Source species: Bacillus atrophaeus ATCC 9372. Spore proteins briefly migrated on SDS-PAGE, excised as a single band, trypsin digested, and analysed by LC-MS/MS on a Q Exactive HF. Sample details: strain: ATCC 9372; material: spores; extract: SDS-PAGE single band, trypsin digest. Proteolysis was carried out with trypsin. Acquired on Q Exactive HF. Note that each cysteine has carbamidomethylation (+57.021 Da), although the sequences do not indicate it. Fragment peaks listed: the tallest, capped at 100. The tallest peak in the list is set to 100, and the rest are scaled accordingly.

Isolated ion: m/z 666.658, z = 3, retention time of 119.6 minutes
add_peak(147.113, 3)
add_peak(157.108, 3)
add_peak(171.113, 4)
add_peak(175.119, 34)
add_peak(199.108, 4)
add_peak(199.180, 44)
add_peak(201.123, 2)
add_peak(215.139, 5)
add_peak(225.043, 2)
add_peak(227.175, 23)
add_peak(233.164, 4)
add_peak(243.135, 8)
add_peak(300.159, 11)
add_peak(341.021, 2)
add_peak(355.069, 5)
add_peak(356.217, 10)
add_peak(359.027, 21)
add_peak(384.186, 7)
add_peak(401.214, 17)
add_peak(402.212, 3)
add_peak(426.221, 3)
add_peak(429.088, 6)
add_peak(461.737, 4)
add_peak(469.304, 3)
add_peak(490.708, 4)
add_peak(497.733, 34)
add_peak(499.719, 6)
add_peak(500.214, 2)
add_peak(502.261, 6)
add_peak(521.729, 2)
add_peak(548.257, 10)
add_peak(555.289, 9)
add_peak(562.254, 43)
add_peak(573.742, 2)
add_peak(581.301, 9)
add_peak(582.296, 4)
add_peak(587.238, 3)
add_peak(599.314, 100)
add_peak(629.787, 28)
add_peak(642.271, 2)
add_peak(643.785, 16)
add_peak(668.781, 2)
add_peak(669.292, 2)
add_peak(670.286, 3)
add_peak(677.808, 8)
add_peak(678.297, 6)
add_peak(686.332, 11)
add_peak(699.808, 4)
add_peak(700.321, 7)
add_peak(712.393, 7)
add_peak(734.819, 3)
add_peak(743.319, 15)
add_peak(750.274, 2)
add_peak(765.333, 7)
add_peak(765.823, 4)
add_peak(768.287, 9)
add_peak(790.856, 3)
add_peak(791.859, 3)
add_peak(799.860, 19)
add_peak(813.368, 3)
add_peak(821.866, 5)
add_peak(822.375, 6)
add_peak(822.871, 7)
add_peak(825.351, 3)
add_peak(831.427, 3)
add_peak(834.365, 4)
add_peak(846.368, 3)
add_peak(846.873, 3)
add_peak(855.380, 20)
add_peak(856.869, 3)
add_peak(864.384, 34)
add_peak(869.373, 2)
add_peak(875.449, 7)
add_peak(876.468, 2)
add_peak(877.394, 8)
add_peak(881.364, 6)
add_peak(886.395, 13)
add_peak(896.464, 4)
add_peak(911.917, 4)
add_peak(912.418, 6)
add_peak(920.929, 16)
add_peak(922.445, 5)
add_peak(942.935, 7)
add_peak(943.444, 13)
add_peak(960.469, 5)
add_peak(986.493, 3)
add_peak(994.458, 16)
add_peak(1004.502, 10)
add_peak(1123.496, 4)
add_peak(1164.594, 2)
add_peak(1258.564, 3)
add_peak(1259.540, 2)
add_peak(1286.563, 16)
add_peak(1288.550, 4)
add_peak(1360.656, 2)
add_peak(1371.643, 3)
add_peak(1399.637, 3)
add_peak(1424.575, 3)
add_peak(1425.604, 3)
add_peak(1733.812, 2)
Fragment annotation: 175.119 = y1 | 401.214 = y3 | 502.261 = y4 | 599.314 = y5 | 300.159 = y5++ | 712.393 = y6 | 1004.502 = y8 | 699.808 = y12++ | 765.333 = y13++ | 821.866 = y14++ | 886.395 = y15++ | 942.935 = y16++ | 227.175 = b2 | 356.217 = b3 | 469.304 = b4 | 994.458 = b9 | 1123.496 = b10 | 1286.563 = b11 | 1399.637 = b12 | 157.108 = y1-H2O | 384.186 = y3-NH3 | 581.301 = y5-H2O | 986.493 = y8-H2O | 813.368 = y14-NH3++ | 877.394 = y15-H2O++ | 199.180 = a2 | 1258.564 = a11 | 1371.643 = a12 | 171.113 = internal-AV | 199.108 = internal-PT | 215.139 = internal-LE-CO | 243.135 = internal-LE | 943.444 = y16++ isotope
Candidate: ILELMAAVDEYIPTPER with a calcium ion in place of two protons (+37.947 Da); the site is not settled
Confidence: probable
From protein: Elongation factor Tu (tuf, A0ABN3ZL50)
Organism: Bacillus atrophaeus